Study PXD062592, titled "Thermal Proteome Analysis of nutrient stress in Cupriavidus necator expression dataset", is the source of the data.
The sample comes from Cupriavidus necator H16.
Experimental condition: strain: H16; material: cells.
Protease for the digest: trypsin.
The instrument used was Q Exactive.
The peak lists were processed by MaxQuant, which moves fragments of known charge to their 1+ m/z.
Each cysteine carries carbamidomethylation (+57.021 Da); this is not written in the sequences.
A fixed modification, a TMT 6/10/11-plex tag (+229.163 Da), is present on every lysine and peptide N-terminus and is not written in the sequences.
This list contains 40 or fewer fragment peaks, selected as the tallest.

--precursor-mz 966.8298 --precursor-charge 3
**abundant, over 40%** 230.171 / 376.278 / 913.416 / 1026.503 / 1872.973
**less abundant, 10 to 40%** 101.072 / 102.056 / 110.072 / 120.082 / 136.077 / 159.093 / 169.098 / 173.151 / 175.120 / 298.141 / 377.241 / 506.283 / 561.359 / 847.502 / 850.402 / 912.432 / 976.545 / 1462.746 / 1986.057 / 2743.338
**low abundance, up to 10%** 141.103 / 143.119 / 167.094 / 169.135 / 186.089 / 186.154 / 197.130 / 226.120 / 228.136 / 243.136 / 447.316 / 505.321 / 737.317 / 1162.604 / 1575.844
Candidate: FEYQ[Deamidated]DIPAELQATADEWREK
ID confidence: toss-up, 55%
Could also be: FEYQDIPAELQATADEWREK selected as M+1 [long shot, 30%]
From protein: Elongation factor G (fusA, Q0K611) | Organism: Cupriavidus necator
Fragment annotation under the best match:
y1	376.278
y2	505.321
y4	847.502
y5	976.545
y7	1162.604
y10	1462.746
y11	1575.844
y14	1872.973
y15	1986.057
b1	377.241
b2	506.283
b5	913.416
b6	1026.503
internal PA-CO	141.103
internal PA	169.098
internal EL	243.136
internal PAE	298.141
Q immonium	101.072
E immonium	102.056
F immonium	120.082
Y immonium	136.077
W immonium	159.093
intact tag	230.171